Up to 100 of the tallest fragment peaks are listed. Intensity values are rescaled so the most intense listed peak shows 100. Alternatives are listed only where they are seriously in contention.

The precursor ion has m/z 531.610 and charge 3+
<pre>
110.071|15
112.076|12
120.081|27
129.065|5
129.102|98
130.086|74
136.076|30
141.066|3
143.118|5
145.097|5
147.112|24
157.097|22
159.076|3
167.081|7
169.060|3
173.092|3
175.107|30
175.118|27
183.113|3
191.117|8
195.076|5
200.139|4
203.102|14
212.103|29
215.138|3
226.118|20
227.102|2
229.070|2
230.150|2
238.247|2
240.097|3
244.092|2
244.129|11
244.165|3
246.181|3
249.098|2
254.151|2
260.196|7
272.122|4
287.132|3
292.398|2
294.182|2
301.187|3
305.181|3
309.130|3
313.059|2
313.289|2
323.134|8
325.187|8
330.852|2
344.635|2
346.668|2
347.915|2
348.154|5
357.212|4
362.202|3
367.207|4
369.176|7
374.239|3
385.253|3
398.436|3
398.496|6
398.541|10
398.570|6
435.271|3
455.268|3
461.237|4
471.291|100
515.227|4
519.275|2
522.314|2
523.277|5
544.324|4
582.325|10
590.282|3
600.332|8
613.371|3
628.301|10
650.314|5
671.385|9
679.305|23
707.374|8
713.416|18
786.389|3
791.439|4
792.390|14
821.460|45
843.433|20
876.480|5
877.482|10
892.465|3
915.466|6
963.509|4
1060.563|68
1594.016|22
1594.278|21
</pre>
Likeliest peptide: TTSDKPSYLEPNIK (0.99)
Mods: none; Share of listed intensity explained: 48%; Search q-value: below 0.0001; Protein: Ubiquitin associated protein 2 (A0A5K4F6F3)
Interpreted peaks: 147.112 y1, 260.196 y2, 374.239 y3, 471.291 y4, 600.332 y5, 713.416 y6, 357.212 y6++, 876.480 y7, 963.509 y8, 1060.563 y9, 203.102 b2, 129.102 y1-H2O, 130.086 y1-NH3, 582.325 y5-H2O, 272.122 b3-H2O, 175.107 a2, 325.187 int PNI, 348.154 int PSY, 461.237 int PSYL, 590.282 int PSYLE, 136.076 imm Y

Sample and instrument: Sample from Schistosoma mansoni. The sample: material: esophageal fragment of adult worm; time: adult, 45 days after mouse infection. Protease for the digest: trypsin. For these measurements the instrument was Q Exactive HF.